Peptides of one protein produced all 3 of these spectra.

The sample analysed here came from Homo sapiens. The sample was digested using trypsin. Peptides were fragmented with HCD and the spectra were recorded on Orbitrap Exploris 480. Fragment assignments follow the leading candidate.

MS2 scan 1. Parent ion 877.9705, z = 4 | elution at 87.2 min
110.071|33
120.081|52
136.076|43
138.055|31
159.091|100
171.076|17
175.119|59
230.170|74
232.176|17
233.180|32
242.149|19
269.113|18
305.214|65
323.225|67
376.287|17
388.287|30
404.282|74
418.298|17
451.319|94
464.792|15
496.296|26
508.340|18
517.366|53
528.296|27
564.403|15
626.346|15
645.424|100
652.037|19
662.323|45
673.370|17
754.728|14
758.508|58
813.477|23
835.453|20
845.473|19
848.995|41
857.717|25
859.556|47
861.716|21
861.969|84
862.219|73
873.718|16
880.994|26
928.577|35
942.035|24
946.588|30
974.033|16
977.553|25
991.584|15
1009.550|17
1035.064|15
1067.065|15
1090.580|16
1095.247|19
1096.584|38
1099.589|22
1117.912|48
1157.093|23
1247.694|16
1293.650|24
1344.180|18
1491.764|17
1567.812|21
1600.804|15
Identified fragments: 159.091 = imm. W; 175.119 = y1; 305.214 = whole tag; 376.287 = a1; 404.282 = b1; 496.296 = y6-CH4SO(2+); 517.366 = b2; 528.296 = y6(2+); 645.424 = b3; 673.370 = y12(3+); 754.728 = y14(3+); 758.508 = b4; 813.477 = y9-CH4SO(2+); 845.473 = y9(2+); 848.995 = y10-CH4SO(2+); 859.556 = b5; 861.969 = p-CH4SO(4+); 862.219 = p-CH4SO(4+) isotope; 873.718 = p-NH3(4+); 880.994 = y10(2+); 928.577 = b6-H2O; 942.035 = y11-CH4SO(2+); 946.588 = b6; 974.033 = y11(2+); 977.553 = y12-CH4SO(2+); 991.584 = y6-CH4SO; 1009.550 = y12(2+); 1035.064 = y13-CH4SO(2+); 1067.065 = y13(2+); 1247.694 = b8; 1491.764 = b10
Likeliest peptide: [+304.2071]-VLQLTSWDEDAWASK[+304.2071]DTEAM[+15.9949]K[+304.2071]R
Confidence: confident
Close rivals: none in contention

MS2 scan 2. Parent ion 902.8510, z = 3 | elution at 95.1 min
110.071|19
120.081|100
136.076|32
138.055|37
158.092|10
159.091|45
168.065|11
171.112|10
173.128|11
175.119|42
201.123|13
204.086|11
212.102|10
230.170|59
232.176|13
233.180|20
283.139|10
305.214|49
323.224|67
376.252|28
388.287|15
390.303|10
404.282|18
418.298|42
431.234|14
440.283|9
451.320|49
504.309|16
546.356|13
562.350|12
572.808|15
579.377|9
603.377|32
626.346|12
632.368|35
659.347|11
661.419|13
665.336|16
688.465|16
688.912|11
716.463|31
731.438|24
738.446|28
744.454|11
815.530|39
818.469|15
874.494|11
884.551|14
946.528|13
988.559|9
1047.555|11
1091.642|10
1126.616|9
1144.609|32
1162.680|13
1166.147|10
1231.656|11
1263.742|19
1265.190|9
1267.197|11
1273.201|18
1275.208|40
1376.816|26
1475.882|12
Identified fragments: 158.092 = y1-NH3; 175.119 = y1; 305.214 = whole tag; 376.252 = b1; 431.234 = y4; 504.309 = b2; 632.368 = b3; 659.347 = y6; 661.419 = int(K[+304.2071]VE); 688.912 = y10(2+); 731.438 = b4; 738.446 = y11(2+); 818.469 = b5; 946.528 = b6; 988.559 = y16(2+); 1091.642 = y7; 1162.680 = y8; 1166.147 = y19(2+); 1231.656 = b9; 1263.742 = y9; 1376.816 = y10; 1475.882 = y11
Likeliest peptide: [+304.2071]-AQQVSQGLDVLTAK[+304.2071]VENAAR
Confidence: confident
Close rivals: none in contention

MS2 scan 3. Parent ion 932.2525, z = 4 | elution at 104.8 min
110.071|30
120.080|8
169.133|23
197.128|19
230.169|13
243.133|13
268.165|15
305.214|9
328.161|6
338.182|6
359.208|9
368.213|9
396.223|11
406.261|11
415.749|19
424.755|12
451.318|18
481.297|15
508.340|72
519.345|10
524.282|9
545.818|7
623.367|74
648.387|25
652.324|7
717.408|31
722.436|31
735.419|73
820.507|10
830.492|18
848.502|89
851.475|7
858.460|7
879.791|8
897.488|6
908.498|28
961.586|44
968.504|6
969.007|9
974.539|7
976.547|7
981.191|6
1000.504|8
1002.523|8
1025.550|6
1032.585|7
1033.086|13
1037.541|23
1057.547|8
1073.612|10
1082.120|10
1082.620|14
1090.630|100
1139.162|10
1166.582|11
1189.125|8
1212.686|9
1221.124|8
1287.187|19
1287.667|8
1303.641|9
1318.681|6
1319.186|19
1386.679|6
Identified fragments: 110.071 = imm. H; 169.133 = int(PV-CO); 197.128 = int(PV); 243.133 = int(IE); 268.165 = int(PVA); 305.214 = whole tag; 328.161 = int(AQQ); 338.182 = int(ISH); 396.223 = int(PVAQ); 406.261 = b1; 451.318 = y1; 508.340 = y2; 519.345 = b2; 524.282 = int(PVAQQ); 623.367 = y3; 648.387 = b3; 652.324 = y9(2+); 717.408 = b4-H2O; 722.436 = y4; 735.419 = b4; 820.507 = a5; 830.492 = b5-H2O; 848.502 = b5; 851.475 = y5; 908.498 = y6; 961.586 = b6; 968.504 = y15-CH4SO(2+); 969.007 = y15-CH4SO(2+) isotope; 1000.504 = y15(2+); 1032.585 = b16(2+); 1033.086 = b16(2+) isotope; 1037.541 = y7; 1073.612 = b17-NH3(2+); 1082.120 = b17(2+); 1082.620 = b17(2+) isotope; 1090.630 = b7; 1166.582 = y8; 1303.641 = y9; 1318.681 = y21(2+); 1319.186 = y21(2+) isotope; 1386.679 = y10-CH4SO
Likeliest peptide: [+304.2071]-TIESILEPVAQQISHLVIM[+15.9949]HEEGEVDGK[+304.2071]
Confidence: confident
Close rivals: none in contention

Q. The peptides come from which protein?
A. Vinculin (VCL, P18206).

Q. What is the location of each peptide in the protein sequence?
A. TIESILEPVAQQISHLVIMHEEGEVDGK (8-35), VLQLTSWDEDAWASKDTEAMKR (247-268), AQQVSQGLDVLTAKVENAAR (353-372).

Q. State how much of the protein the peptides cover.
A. Of the 1134 residues in the protein, the peptides cover 70, or 6%.